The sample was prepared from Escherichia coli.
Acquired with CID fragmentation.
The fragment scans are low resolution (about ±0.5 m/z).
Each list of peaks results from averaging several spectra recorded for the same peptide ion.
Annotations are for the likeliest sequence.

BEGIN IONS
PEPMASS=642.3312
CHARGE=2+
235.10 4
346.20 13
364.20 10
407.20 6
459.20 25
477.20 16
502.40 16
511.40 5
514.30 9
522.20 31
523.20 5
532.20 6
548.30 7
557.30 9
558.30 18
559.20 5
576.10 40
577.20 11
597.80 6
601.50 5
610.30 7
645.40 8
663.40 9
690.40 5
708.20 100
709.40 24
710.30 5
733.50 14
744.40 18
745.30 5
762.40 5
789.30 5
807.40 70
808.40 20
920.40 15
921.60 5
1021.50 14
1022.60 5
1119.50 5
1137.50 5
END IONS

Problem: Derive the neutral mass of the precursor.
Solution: 1282.648 Da, from (m/z − 1.00728) × 2.

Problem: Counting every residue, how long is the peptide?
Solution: 11 residues.

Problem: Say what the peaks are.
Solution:
y3 407.20
y4 522.20
y6 708.20
y7 807.40
y8 920.40
y9 1021.50
y9²⁺ 511.40
b3 364.20
b4 477.20
b5 576.10
b6 663.40
b7 762.40
b10 1137.50
y6-H2O 690.40
y7-H2O 789.30
y9-H2O²⁺ 502.40
b3-H2O 346.20
b4-H2O 459.20
b5-H2O 558.30
b6-H2O 645.40
b7-H2O 744.40
b10-H2O 1119.50
a2 235.10
a5 548.30
y4 M+1 523.20
b5-H2O M+1 559.20
b5 M+1 577.20
b7-H2O M+1 745.30
y7 M+1 808.40
y8 M+1 921.60
y9 M+1 1022.60

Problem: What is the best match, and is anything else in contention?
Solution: DFTLVSVDLM(+15.99)K, probability 0.99

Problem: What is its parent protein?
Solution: Glutathione S-transferase GstA (gstA, P0A9D2), residues 24 to 34.

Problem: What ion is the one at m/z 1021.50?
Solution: That's y9 at m/z 1021.50, in other words the last 9 residues (TLVSVDLMK), charge 1+.

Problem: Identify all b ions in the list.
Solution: b3, b4, b5, b6, b7 and b10.